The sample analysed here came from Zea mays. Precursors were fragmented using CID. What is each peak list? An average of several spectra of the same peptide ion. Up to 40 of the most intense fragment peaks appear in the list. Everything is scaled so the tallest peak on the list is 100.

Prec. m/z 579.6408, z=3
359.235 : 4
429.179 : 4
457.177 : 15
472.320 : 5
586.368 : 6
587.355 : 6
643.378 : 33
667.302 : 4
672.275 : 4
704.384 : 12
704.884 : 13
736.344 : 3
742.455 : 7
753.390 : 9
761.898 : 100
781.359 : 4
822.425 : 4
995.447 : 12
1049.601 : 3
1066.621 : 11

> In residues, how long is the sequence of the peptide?
16 residues long.

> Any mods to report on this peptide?
No modification to report.

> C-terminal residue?
Arginine, i.e. R.

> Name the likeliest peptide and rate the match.
DVDGFHPLNVGNLALR, very strong

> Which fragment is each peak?
y3 at 359.24 | y4 at 472.32 | y5 at 586.37 | y6 at 643.38 | y7 at 742.46 | y10 at 1066.62 | y13++ at 704.38 | y14++ at 761.90 | b9 at 995.45 | y10-NH3 at 1049.60 | y14-NH3++ at 753.39 | internal-DGFH at 457.18 | y13++ M+1 at 704.88

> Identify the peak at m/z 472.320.
The peak at m/z 472.320 is the ion y4, which here means the last 4 residues (LALR), charge 1+.

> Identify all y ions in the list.
y3, y4, y5, y6, y7, y10, y13 and y14.

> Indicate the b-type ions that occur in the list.
b9.